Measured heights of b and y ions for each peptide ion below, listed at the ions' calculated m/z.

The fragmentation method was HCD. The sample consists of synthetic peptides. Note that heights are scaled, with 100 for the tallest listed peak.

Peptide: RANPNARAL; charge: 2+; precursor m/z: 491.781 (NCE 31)
(132.10) 29.7 = y_1
(203.14) 43.3 = y_2
(228.15) 13.9 = b_2
(277.15) 9.8 = b_5^2+
(342.19) 71.6 = b_3
(390.71) 100.0 = b_7^2+
(426.23) 15.1 = b_8^2+
(430.28) 54.1 = y_4
(553.28) 56.4 = b_5
(624.32) 53.8 = b_6
(641.37) 61.7 = y_6
(755.42) 54.7 = y_7
(826.45) 67.6 = y_8

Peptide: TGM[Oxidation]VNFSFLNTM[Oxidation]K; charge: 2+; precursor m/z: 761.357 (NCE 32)
(147.11) 17.9 = y_1
(159.08) 10.7 = b_2
(294.15) 19.2 = y_2
(306.11) 100.0 = b_3
(395.20) 25.6 = y_3
(405.18) 23.2 = b_4
(509.24) 37.1 = y_4
(519.22) 8.8 = b_5
(622.32) 30.3 = y_5
(666.29) 4.3 = b_6
(682.32) 2.4 = y_11^2+
(769.39) 27.5 = y_6
(856.42) 73.5 = y_7
(1003.49) 40.1 = y_8
(1117.53) 66.3 = y_9
(1216.60) 32.4 = y_10

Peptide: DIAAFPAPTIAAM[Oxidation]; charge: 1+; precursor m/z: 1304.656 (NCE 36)
(166.05) 11.9 = y_1
(229.12) 11.2 = b_2
(237.09) 14.8 = y_2
(300.16) 43.6 = b_3
(308.13) 15.8 = y_3
(371.19) 56.4 = b_4
(421.21) 15.6 = y_4
(518.26) 16.7 = b_5
(522.26) 2.7 = y_5
(615.31) 8.9 = b_6
(619.31) 100.0 = y_6
(686.35) 6.2 = b_7
(690.35) 5.7 = y_7
(787.40) 56.6 = y_8
(884.45) 1.3 = b_9
(934.47) 12.0 = y_9
(997.54) 1.8 = b_10

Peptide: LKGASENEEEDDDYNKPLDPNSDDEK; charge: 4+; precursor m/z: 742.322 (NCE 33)
(147.11) 8.4 = y_1
(242.19) 10.8 = b_2
(276.16) 26.2 = y_2
(370.24) 11.4 = b_4
(391.18) 10.1 = y_3
(402.67) 34.7 = y_7^2+
(565.25) 7.3 = y_10^2+
(586.32) 13.8 = b_6
(593.24) 13.0 = y_5
(629.30) 11.3 = y_11^2+
(686.32) 8.5 = y_12^2+
(700.36) 14.2 = b_7
(707.28) 10.4 = y_6
(767.85) 12.0 = y_13^2+
(804.34) 100.0 = y_7
(825.37) 13.3 = y_14^2+
(829.41) 27.2 = b_8
(882.88) 15.8 = y_15^2+
(919.36) 14.1 = y_8
(940.40) 30.4 = y_16^2+
(958.45) 17.9 = b_9
(1004.92) 12.3 = y_17^2+
(1069.44) 7.5 = y_18^2+
(1129.50) 49.5 = y_10
(1130.50) 25.8 = b_20^2+
(1257.60) 8.4 = y_11

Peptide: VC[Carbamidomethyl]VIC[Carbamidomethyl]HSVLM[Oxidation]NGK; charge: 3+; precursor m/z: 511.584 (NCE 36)
(147.11) 16.0 = y_1
(204.13) 29.6 = y_2
(233.11) 6.9 = y_4^2+
(260.11) 100.0 = b_2
(318.18) 33.5 = y_3
(359.17) 8.0 = b_3
(451.23) 28.6 = y_8^2+
(465.21) 23.3 = y_4
(531.25) 34.1 = y_9^2+
(578.30) 33.0 = y_5
(587.79) 13.7 = y_10^2+
(637.32) 14.4 = y_11^2+
(677.37) 17.2 = y_6
(717.34) 7.6 = y_12^2+
(764.40) 42.6 = y_7
(856.38) 8.9 = b_7
(901.46) 29.7 = y_8
(1061.49) 18.9 = y_9
(1174.57) 6.3 = y_10